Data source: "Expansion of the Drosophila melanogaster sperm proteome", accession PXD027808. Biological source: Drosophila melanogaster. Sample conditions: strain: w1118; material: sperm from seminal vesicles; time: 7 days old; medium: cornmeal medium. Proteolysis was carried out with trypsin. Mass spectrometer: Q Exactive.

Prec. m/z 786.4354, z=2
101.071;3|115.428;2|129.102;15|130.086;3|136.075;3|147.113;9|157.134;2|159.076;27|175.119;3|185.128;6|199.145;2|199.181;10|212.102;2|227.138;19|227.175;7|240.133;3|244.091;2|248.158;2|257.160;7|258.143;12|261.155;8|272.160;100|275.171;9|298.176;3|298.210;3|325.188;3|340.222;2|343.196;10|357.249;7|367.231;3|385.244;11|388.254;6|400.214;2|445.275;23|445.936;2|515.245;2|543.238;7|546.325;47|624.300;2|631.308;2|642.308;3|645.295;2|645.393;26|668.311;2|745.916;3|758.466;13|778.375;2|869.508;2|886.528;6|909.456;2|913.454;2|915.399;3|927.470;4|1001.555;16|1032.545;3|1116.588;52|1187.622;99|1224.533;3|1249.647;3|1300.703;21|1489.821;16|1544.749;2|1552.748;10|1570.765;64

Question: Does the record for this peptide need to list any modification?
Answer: No, none to report.

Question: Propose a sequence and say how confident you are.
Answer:
  SALIADDQLVTGIQK	confident

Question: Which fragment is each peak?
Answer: 147.113 is y1, 275.171 is y2, 388.254 is y3, 445.275 is y4, 546.325 is y5, 645.393 is y6, 758.466 is y7, 886.528 is y8, 1001.555 is y9, 1116.588 is y10, 1187.622 is y11, 1300.703 is y12, 159.076 is b2, 272.160 is b3, 385.244 is b4, 927.470 is b9, 129.102 is y1-H2O, 130.086 is y1-NH3, 257.160 is y2-H2O, 258.143 is y2-NH3, 869.508 is y8-NH3, 367.231 is b4-H2O, 909.456 is b9-H2O, 357.249 is a4, 157.134 is internal AL-CO, 185.128 is internal AL, 199.181 is internal LI-CO, 227.175 is internal LI, 244.091 is internal DQ, 298.210 is internal ALI, 101.071 is Q immonium

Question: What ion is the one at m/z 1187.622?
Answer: m/z 1187.622 is labelled y11, which refers to the last 11 residues (ADDQLVTGIQK), charge 1+.

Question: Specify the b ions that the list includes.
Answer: b2, b3, b4 and b9.

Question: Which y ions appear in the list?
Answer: y1, y2, y3, y4, y5, y6, y7, y8, y9, y10, y11 and y12.

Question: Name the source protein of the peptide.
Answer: Cytochrome c oxidase subunit 5B-like (COX5BL, Q9VMB8), residues 60 to 74.